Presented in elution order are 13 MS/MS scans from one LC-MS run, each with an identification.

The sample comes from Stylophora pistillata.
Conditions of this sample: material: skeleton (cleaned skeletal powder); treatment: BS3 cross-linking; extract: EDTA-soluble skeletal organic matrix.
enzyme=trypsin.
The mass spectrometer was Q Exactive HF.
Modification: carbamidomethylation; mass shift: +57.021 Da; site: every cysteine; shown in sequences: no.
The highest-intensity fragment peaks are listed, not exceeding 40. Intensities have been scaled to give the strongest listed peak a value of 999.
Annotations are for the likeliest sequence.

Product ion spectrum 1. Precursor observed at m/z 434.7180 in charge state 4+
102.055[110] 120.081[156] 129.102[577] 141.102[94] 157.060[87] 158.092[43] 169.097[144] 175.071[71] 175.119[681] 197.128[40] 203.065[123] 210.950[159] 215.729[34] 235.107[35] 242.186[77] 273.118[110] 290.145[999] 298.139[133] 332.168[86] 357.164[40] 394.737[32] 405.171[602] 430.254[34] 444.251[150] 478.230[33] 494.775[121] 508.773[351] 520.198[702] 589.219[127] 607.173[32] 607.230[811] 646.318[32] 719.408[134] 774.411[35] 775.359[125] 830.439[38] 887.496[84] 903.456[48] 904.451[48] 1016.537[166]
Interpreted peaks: y1 at 175.119 | y2 at 290.145 | y3 at 405.171 | y4 at 520.198 | y5 at 607.230 | b2 at 242.186 | b6 at 719.408 | b8 at 887.496 | b8²⁺ at 444.251 | b9 at 1016.537 | b9²⁺ at 508.773 | y1-NH3 at 158.092 | y2-NH3 at 273.118 | y5-H2O at 589.219 | PA-CO internal at 141.102 | PA internal at 169.097 | SD-CO internal at 175.071 | SD internal at 203.065 | PAE internal at 298.139 | SKDF internal at 478.230 | imm E at 102.055 | imm F at 120.081
Candidate peptides:
  IKSKDFPAEISDDDR 0.98
Theoretical neutral mass: 1734.8424 Da
Matched intensity: 79%

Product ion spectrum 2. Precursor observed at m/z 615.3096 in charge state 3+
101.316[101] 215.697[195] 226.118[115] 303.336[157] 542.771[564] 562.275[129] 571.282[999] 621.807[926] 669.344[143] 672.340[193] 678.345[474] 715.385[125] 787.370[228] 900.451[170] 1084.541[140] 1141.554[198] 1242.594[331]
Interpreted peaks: y6 at 672.340 | y7 at 787.370 | y8 at 900.451 | y10 at 1084.541 | y10²⁺ at 542.771 | y11 at 1141.554 | y11²⁺ at 571.282 | y12 at 1242.594 | y12²⁺ at 621.807 | y13²⁺ at 678.345 | y11-H2O²⁺ at 562.275 | y13-H2O²⁺ at 669.344
Candidate peptides:
  GSTGSVLTGPSIDHTTGTR 0.90
Theoretical neutral mass: 1842.9072 Da
Matched intensity: 87%

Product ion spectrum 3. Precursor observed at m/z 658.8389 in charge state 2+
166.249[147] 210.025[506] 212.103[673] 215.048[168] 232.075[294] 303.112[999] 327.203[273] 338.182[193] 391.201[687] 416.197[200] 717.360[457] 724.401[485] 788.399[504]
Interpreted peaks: y3 at 391.201 | y6 at 717.360 | y7 at 788.399 | b2 at 232.075 | b3 at 303.112 | b4 at 416.197 | y3-CH4SO at 327.203 | y7-CH4SO at 724.401
Candidate peptides:
  ACALIAPTQPM[+15.9949]K 0.99
Theoretical neutral mass: 1315.6628 Da
Matched intensity: 70%

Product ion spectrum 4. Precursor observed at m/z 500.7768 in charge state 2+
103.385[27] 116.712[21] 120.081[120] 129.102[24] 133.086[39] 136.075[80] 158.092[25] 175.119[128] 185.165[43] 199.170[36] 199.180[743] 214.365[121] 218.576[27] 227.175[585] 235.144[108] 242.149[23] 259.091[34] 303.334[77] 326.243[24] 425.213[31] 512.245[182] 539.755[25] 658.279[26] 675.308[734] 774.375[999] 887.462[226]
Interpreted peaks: y1 at 175.119 | y3 at 425.213 | y4 at 512.245 | y5 at 675.308 | y6 at 774.375 | y7 at 887.462 | b2 at 227.175 | b3 at 326.243 | y1-NH3 at 158.092 | y5-NH3 at 658.279 | a2 at 199.180 | imm Y at 136.075
Candidate peptides:
  ILVYSSYR 0.99
Theoretical neutral mass: 999.5389 Da
Matched intensity: 84%

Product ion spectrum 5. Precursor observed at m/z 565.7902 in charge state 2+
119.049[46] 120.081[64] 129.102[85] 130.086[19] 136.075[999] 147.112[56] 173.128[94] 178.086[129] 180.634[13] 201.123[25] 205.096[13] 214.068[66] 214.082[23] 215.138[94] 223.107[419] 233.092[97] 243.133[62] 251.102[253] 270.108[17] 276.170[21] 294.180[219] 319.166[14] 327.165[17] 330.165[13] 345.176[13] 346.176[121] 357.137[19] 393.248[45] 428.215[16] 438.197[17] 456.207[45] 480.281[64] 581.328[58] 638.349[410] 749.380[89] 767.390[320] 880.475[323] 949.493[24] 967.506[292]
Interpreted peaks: y1 at 147.112 | y2 at 294.180 | y3 at 393.248 | y4 at 480.281 | y5 at 581.328 | y6 at 638.349 | y7 at 767.390 | y8 at 880.475 | y9 at 967.506 | b2 at 251.102 | y1-H2O at 129.102 | y1-NH3 at 130.086 | y2-H2O at 276.170 | y7-H2O at 749.380 | y9-H2O at 949.493 | b2-H2O at 233.092 | b3-H2O at 346.176 | a2 at 223.107 | SL-CO internal at 173.128 | SL internal at 201.123 | LE-CO internal at 215.138 | LE internal at 243.133 | SLE internal at 330.165 | GTSV internal at 345.176 | imm F at 120.081 | imm Y at 136.075
Candidate peptides:
  YSLEGTSVFK 0.99
Theoretical neutral mass: 1129.5655 Da
Matched intensity: 91%

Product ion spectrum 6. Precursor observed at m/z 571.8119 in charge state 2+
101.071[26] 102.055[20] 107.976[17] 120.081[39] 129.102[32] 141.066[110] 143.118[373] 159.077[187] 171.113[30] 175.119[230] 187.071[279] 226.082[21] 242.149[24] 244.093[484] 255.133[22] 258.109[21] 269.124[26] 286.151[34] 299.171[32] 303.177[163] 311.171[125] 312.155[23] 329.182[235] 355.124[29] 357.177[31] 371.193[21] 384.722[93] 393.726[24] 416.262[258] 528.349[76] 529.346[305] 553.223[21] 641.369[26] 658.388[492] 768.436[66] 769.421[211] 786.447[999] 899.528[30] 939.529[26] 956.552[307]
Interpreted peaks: y1 at 175.119 | y2 at 303.177 | y3 at 416.262 | y4 at 529.346 | y5 at 658.388 | y6 at 786.447 | y6²⁺ at 393.726 | y7 at 899.528 | y8 at 956.552 | b2 at 187.071 | b3 at 244.093 | b4 at 357.177 | y2-NH3 at 286.151 | y6-H2O at 768.436 | y6-NH3 at 769.421 | y6-H2O²⁺ at 384.722 | y8-NH3 at 939.529 | b3-H2O at 226.082 | a2 at 159.077 | a4 at 329.182 | GI-CO internal at 143.118 | GI internal at 171.113 | IQ internal at 242.149 | QE internal at 258.109 | GIQ internal at 299.171 | IQE internal at 371.193 | imm Q at 101.071 | imm E at 102.055
Candidate peptides:
  GEGIQELLQR 0.99
Theoretical neutral mass: 1141.6091 Da
Matched intensity: 90%

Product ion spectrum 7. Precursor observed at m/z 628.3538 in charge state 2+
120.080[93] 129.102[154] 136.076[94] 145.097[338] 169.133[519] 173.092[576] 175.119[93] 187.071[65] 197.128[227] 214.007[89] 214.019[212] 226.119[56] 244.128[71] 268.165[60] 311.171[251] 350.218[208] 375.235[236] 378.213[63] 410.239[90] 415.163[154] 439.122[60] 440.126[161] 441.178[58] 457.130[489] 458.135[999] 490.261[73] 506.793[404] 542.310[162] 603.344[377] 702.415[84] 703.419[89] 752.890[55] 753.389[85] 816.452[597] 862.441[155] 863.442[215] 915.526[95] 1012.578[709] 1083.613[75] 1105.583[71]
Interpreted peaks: y1 at 175.119 | y3 at 375.235 | y4 at 490.261 | y5 at 603.344 | y6 at 702.415 | y7 at 816.452 | y8 at 915.526 | y9 at 1012.578 | y9²⁺ at 506.793 | y10 at 1083.613 | y10²⁺ at 542.310 | b2 at 173.092 | b3 at 244.128 | b3-H2O at 226.119 | a2 at 145.097 | PV-CO internal at 169.133 | PV internal at 197.128 | APV internal at 268.165 | PVN internal at 311.171 | PVNV internal at 410.239
Candidate peptides:
  TAAPVNVLDISR 0.99
Theoretical neutral mass: 1254.6932 Da
Matched intensity: 59%

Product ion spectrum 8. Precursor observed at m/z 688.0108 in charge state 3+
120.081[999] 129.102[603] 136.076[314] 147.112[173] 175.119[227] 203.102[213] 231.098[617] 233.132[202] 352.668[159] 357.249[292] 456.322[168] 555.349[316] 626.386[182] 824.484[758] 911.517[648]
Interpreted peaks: y1 at 147.112 | y3 at 357.249 | y5 at 555.349 | y6 at 626.386 | y8 at 824.484 | y9 at 911.517 | b2 at 231.098 | y1-H2O at 129.102 | a2 at 203.102 | imm F at 120.081
Candidate peptides:
  TEFLGCSAGEVSPTAPTPLK 0.90
Theoretical neutral mass: 2061.0089 Da
Matched intensity: 82%

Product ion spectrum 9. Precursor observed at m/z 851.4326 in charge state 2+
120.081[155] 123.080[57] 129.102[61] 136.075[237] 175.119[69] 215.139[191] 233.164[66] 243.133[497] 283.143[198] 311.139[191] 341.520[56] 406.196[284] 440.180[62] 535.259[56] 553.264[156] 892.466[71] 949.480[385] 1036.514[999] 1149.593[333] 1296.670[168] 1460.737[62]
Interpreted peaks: y1 at 175.119 | y8 at 892.466 | y9 at 949.480 | y10 at 1036.514 | y11 at 1149.593 | y12 at 1296.670 | b2 at 243.133 | b3 at 406.196 | b4 at 553.264 | b4-H2O at 535.259 | a2 at 215.139 | YF-CO internal at 283.143 | YF internal at 311.139 | EYF internal at 440.180 | imm F at 120.081 | imm Y at 136.075
Candidate peptides:
  LEYFISGGGQSQLFR 0.99
Theoretical neutral mass: 1700.8522 Da
Matched intensity: 93%

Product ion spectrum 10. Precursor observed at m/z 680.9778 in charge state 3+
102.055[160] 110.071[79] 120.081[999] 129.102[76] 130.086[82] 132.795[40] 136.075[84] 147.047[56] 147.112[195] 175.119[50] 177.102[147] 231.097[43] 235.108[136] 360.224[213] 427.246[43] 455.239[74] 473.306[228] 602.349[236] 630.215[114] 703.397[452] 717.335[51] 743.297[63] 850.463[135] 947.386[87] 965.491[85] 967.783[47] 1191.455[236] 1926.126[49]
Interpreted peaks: y1 at 147.112 | y4 at 360.224 | y5 at 473.306 | y6 at 602.349 | y7 at 703.397 | y8 at 850.463 | y9 at 965.491 | b4 at 455.239 | b6 at 717.335 | b8 at 947.386 | b10 at 1191.455 | y1-H2O at 129.102 | y1-NH3 at 130.086 | a2 at 177.102 | a4 at 427.246 | TE internal at 231.097 | imm E at 102.055 | imm H at 110.071 | imm F at 120.081
Candidate peptides:
  GFIHFDDDEDFTELGGVK 0.99
Theoretical neutral mass: 2039.9113 Da
Matched intensity: 85%

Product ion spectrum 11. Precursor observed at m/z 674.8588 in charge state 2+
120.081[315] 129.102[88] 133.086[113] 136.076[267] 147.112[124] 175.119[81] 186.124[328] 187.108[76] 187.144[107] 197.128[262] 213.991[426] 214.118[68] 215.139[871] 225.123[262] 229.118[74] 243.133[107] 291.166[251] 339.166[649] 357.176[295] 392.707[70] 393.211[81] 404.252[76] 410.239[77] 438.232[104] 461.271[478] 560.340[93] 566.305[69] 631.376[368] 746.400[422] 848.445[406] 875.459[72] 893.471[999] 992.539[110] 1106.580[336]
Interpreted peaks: y1 at 147.112 | y3 at 291.166 | y4 at 404.252 | y5 at 461.271 | y6 at 560.340 | y7 at 631.376 | y8 at 746.400 | y9 at 893.471 | y10 at 992.539 | y11 at 1106.580 | b2 at 243.133 | b3 at 357.176 | y1-H2O at 129.102 | y9-H2O at 875.459 | b2-H2O at 225.123 | b3-H2O at 339.166 | b4-H2O at 438.232 | a2 at 215.139 | NV-CO internal at 186.124 | NV internal at 214.118 | imm F at 120.081
Candidate peptides:
  EINVFDAVGLGSK 0.99
Theoretical neutral mass: 1347.7034 Da
Matched intensity: 75%

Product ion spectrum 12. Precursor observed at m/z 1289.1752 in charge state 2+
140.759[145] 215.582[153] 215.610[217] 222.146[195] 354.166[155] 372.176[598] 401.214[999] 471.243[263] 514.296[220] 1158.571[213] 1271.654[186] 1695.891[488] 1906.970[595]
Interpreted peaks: y3 at 401.214 | y4 at 514.296 | y10 at 1158.571 | y11 at 1271.654 | y15 at 1695.891 | y17 at 1906.970 | b3 at 372.176 | b4 at 471.243 | b3-H2O at 354.166
Candidate peptides:
  ELEVISPNPLDVISTNVNEIPER 0.90
Theoretical neutral mass: 2576.3334 Da
Matched intensity: 84%

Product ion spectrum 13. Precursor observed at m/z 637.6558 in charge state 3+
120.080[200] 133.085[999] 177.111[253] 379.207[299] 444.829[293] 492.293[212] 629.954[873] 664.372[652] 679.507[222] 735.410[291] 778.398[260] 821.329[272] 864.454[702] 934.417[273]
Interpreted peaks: y3 at 379.207 | y4 at 492.293 | y6 at 664.372 | y7 at 735.410 | y8 at 864.454 | b8 at 821.329 | b9 at 934.417 | imm F at 120.080
Candidate peptides:
  M[+15.9949]LDGTATDLLEATALGFR 0.90
Theoretical neutral mass: 1909.9455 Da
Matched intensity: 50%